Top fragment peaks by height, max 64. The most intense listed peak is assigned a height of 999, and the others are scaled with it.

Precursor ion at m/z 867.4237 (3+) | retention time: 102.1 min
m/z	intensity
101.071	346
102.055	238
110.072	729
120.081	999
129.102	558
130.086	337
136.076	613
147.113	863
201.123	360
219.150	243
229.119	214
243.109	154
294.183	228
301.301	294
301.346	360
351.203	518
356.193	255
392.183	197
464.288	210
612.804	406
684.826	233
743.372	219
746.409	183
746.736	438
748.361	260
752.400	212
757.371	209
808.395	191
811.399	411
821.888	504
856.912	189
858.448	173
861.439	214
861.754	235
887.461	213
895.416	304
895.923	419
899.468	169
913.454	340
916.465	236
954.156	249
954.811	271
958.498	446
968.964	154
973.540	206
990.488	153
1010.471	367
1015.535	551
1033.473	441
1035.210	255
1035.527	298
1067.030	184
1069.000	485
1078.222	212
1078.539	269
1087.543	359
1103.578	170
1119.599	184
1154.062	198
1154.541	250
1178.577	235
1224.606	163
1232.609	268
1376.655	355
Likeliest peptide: VFQERINCLEGSHEFFEAIGFK [99%]
Molecular formula: C119H174N30O34S; Monoisotopic mass: 2599.2529 Da; Backbone bonds with an ion: 14 of 21; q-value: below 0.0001; Species: Mus musculus; Measured neutral mass: 2599.249 Da; Residues the ladder does not order: V1-N7, G11-S12
Assignments: 120.081 -> imm(F), 147.113 -> y1, 110.072 -> imm(H), 129.102 -> y1-H2O, 351.203 -> y3, 821.888 -> b14(2+), 1069.000 -> b18(2+), 958.498 -> y8, 1033.473 -> b17(2+), 895.923 -> b15(2+)+i, 612.804 -> y10(2+), 1087.543 -> y9, 1376.655 -> b12, 101.071 -> imm(Q), 130.086 -> y1-NH3, 895.416 -> b15(2+), 1232.609 -> b10, 748.361 -> b13-H2O(2+), 219.150 -> a2, 102.055 -> imm(E), 861.754 -> parent-NH3(3+), 684.826 -> y12(2+), 294.183 -> y2, 887.461 -> b7, 464.288 -> y4, 757.371 -> b13(2+), 1154.062 -> b20(2+), 1103.578 -> b9, 1224.606 -> y10, 968.964 -> b16(2+), 990.488 -> b8

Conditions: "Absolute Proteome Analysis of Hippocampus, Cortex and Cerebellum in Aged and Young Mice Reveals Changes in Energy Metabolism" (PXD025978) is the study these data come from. organism=Mus musculus. Sample conditions: strain: C57BL/10J; extract: SDS lysate, MED FASP LysC and trypsin digest. The digest was prepared with trypsin. Acquired on Q Exactive HF with HCD.